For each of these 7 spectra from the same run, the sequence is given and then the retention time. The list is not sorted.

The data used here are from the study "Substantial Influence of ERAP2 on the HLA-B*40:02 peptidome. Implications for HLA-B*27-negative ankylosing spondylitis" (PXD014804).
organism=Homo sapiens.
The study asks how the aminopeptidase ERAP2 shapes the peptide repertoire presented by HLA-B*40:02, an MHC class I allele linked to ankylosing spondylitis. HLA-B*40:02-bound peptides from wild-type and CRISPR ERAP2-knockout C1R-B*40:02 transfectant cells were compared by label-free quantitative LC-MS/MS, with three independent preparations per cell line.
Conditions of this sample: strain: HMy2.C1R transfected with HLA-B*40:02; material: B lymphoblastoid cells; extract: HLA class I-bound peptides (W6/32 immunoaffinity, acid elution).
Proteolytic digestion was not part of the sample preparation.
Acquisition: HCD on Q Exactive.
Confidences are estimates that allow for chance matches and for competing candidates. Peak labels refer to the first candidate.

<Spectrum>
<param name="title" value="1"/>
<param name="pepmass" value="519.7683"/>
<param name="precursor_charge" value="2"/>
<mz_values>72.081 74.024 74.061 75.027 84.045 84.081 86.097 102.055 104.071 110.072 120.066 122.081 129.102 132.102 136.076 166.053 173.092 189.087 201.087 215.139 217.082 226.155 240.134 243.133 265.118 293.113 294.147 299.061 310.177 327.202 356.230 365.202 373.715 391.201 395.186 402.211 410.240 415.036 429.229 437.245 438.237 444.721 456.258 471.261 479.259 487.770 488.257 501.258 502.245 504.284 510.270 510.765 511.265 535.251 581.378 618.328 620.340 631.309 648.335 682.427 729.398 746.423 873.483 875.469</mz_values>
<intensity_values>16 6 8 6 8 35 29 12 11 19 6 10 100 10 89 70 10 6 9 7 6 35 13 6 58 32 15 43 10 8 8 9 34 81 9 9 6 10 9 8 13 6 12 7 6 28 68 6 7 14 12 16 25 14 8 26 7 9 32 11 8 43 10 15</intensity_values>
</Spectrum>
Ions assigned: 136.076 Y immonium, 391.201 y3, 166.053 y1, 265.118 a2, 746.423 y6, 226.155 internal-PK, 84.081 K-NH3 immonium, 373.715 y6++, 648.335 b5, 293.113 b2, 86.097 L/I immonium, 487.770 precursor-CH4SO++, 618.328 y5, 510.765 precursor-H2O++, 294.147 y2, 875.469 y7, 504.284 y4, 535.251 b4, 438.237 y7++, 102.055 E immonium, 682.427 y6-CH4SO, 873.483 b7, 365.202 y6-NH3++, 429.229 y7-H2O++, 631.309 b5-NH3, 84.045 E-H2O immonium, 356.230 internal-KNL, 437.245 b7++, 327.202 y3-CH4SO, 729.398 y6-NH3, 620.340 a5
Best match: YEKNLPKM(ox) [99%]
Retention time: 24.7 min

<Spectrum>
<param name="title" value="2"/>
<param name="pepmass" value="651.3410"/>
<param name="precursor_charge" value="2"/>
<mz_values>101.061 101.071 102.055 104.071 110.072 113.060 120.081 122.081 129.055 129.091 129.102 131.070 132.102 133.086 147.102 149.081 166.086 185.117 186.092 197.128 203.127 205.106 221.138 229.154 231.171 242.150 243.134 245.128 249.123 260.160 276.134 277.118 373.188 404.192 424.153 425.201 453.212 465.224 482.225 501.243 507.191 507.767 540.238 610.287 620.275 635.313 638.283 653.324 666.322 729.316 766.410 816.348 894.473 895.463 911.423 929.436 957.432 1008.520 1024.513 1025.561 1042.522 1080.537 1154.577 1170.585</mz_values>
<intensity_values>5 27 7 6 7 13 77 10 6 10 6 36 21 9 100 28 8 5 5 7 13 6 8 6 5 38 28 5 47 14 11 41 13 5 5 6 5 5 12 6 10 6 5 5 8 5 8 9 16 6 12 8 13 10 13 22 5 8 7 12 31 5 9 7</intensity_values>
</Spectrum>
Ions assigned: 120.081 F immonium, 249.123 a2, 277.118 b2, 242.150 y2-H2O, 1042.522 b9, 243.134 y2-NH3, 101.071 Q immonium, 929.436 b8, 132.102 y1, 260.160 y2, 911.423 b8-H2O, 1025.561 y9, 816.348 b7, 1170.585 b10, 102.055 E immonium, 1024.513 b9-H2O, 110.072 H immonium, 729.316 b6, 453.212 internal-SDLH, 465.224 b8++
Best match: FESDLHSLLQL [99%]
Retention time: 98.7 min

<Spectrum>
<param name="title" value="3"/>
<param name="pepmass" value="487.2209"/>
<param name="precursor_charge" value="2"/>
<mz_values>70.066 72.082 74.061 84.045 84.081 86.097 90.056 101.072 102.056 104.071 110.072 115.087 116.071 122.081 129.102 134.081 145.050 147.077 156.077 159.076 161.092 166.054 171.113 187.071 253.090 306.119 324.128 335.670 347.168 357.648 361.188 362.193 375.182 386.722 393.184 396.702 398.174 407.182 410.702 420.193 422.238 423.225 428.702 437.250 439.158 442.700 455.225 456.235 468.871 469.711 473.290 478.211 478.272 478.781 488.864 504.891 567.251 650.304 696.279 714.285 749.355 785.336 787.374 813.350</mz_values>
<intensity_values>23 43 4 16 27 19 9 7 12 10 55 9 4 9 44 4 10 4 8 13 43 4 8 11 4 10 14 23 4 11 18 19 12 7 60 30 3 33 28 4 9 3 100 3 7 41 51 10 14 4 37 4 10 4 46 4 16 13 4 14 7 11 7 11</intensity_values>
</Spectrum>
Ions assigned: 110.072 H immonium, 455.225 precursor-CH4SO++, 72.082 V immonium, 161.092 y2, 442.700 b8++, 407.182 b7++, 84.081 K-NH3 immonium, 84.045 E-H2O immonium, 567.251 b5, 714.285 b6, 324.128 b3, 159.076 a2, 102.056 E immonium, 187.071 b2, 813.350 b7, 357.648 b6++, 306.119 b3-H2O, 90.056 y1, 749.355 b7-CH4SO, 787.374 y7, 439.158 b4, 696.279 b6-H2O, 398.174 b7-H2O++
Best match: GEHDKM(ox)VAA [90%]
Retention time: 11.2 min

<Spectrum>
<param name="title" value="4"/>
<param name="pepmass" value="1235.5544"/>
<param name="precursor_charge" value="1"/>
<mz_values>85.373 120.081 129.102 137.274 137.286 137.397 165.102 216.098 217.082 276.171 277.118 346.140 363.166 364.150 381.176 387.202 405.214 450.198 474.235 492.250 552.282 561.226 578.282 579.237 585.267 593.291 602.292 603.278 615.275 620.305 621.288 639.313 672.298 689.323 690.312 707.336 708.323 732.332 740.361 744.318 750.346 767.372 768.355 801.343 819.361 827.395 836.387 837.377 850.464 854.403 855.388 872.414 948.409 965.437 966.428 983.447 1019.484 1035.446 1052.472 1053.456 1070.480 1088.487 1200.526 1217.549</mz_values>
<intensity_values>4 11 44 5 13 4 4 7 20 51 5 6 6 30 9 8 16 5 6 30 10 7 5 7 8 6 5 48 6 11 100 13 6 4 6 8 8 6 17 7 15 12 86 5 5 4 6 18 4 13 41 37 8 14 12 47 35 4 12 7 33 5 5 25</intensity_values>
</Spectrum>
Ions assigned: 621.288 b5, 768.355 b6, 276.171 internal-FK, 603.278 b5-H2O, 983.447 b8, 855.388 b7, 872.414 y7, 1019.484 y8, 1070.480 b9, 492.250 b4, 364.150 b3, 1217.549 precursor-H2O, 217.082 b2, 837.377 b7-H2O, 740.361 a6, 405.214 internal-EFK, 750.346 b6-H2O, 965.437 b8-H2O, 854.403 y7-H2O, 1052.472 b9-H2O, 966.428 b8-NH3, 120.081 F immonium, 552.282 internal-FKEF, 381.176 y3, 387.202 internal-EFK-H2O, 1053.456 b9-NH3, 216.098 internal-SQ, 744.318 y6, 593.291 a5, 363.166 y3-H2O, 615.275 y5, 450.198 y4-H2O, 277.118 internal-EF, 827.395 a7
Best match: SEFKEFSQSF [99%]
Retention time: 72.8 min

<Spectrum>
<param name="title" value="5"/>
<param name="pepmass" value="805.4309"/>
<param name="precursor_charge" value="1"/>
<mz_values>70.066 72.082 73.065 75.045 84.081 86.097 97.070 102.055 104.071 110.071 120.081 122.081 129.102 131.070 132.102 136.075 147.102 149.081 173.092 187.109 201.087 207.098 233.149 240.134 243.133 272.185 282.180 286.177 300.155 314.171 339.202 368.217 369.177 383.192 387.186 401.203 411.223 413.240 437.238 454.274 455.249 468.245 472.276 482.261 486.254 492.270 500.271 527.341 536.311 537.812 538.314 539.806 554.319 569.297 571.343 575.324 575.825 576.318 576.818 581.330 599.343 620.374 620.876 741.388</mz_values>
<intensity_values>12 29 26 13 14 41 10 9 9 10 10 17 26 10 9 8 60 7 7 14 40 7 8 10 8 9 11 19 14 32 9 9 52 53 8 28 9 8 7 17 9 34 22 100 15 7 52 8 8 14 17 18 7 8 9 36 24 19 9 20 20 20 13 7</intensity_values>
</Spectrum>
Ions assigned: 482.261 b5-H2O, 383.192 b4-H2O, 500.271 b5, 86.097 L/I immonium, 201.087 b2, 314.171 b3, 72.082 V immonium, 401.203 b4, 472.276 a5, 599.343 b6, 581.330 b6-H2O, 286.177 a3, 571.343 a6, 102.055 E immonium, 207.098 y2, 173.092 a2, 492.270 y5
Best match: AELSVVST [95%]
Retention time: 52.2 min

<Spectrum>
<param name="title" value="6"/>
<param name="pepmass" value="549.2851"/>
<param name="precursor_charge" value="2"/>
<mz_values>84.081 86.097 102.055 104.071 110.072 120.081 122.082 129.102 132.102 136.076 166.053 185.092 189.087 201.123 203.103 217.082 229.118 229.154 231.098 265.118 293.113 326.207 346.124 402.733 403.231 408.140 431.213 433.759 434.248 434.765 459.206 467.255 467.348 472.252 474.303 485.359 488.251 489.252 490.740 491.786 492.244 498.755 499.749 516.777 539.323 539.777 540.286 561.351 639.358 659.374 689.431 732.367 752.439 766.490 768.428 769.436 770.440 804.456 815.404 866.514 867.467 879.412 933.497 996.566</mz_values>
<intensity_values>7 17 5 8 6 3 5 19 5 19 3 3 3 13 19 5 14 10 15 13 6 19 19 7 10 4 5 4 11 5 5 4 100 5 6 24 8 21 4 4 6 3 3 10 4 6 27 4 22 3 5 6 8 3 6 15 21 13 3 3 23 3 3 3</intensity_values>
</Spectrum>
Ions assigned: 540.286 y4, 867.467 y7, 639.358 y5, 346.124 b3, 203.103 a2, 86.097 L/I immonium, 231.098 b2, 229.118 y2-H2O, 403.231 y3, 752.439 y6, 110.072 H immonium, 431.213 a4, 102.055 E immonium, 459.206 b4, 490.740 b8++, 498.755 y8++
Best match: TEDIVHREV [99%]
Retention time: 36.0 min

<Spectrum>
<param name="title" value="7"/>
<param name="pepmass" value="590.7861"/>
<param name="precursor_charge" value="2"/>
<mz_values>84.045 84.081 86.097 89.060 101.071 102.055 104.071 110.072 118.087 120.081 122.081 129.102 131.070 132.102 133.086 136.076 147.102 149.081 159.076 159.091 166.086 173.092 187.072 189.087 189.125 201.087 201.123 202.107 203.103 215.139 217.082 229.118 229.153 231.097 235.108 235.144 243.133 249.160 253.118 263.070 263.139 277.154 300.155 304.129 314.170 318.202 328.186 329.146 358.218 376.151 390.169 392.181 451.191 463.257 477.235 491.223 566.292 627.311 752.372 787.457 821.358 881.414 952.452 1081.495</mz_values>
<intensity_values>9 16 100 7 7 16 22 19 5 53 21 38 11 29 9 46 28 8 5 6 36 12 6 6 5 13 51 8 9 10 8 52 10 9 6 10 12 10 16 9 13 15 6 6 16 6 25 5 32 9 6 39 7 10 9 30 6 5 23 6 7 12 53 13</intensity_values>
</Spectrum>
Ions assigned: 86.097 L/I immonium, 952.452 y7, 229.118 b2, 201.123 a2, 136.076 Y immonium, 392.181 y3-H2O, 132.102 y1, 752.372 y5, 102.055 E immonium, 1081.495 y8, 881.414 y6, 84.045 E-H2O immonium, 300.155 b3, 159.091 W immonium, 566.292 y4
Best match: VEAEWRYDL [99%]
Retention time: 75.2 min